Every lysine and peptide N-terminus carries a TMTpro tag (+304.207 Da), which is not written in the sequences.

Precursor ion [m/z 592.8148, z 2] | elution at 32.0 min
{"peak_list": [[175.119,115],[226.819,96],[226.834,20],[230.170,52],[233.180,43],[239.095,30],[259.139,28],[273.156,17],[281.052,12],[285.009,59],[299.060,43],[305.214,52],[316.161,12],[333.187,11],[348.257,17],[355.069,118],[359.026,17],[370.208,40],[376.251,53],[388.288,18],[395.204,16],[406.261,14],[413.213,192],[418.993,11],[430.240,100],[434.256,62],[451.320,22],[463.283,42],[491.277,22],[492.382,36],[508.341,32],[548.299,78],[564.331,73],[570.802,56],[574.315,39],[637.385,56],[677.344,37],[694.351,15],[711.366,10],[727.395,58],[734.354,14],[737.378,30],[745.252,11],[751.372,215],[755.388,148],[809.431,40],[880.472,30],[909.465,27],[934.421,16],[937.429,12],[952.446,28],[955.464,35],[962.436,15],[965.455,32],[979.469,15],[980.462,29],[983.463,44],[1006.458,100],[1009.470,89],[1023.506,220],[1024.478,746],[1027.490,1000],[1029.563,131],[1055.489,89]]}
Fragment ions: 175.119 (y1 +R); 333.187 (y3 +GT); 430.240 (y4 +P); 694.351 (y6 +TY); 751.372 (y7 +G); 434.256 (b1 +E); 491.277 (b2 +G); 755.388 (b4 +TY); 909.465 (b6 +PG); 259.139 (y2-NH3); 316.161 (y3-NH3); 413.213 (y4-NH3); 574.315 (b3-H2O); 737.378 (b4-H2O); 406.261 (a1); 463.283 (a2); 564.331 (a3); 727.395 (a4); 305.214 (intact tag)
Sequences that fit:
* EGTYPGTR	0.99
Modifications: only the fixed ones | Formula: C45[13C]7H82N12[15N]2O17 | Monoisotopic mass: 1183.6158 Da | Matched intensity: 25% | Backbone bonds with an ion: 6 of 7 | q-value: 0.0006

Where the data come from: Protease used: trypsin. Data were collected on Orbitrap Fusion Lumos.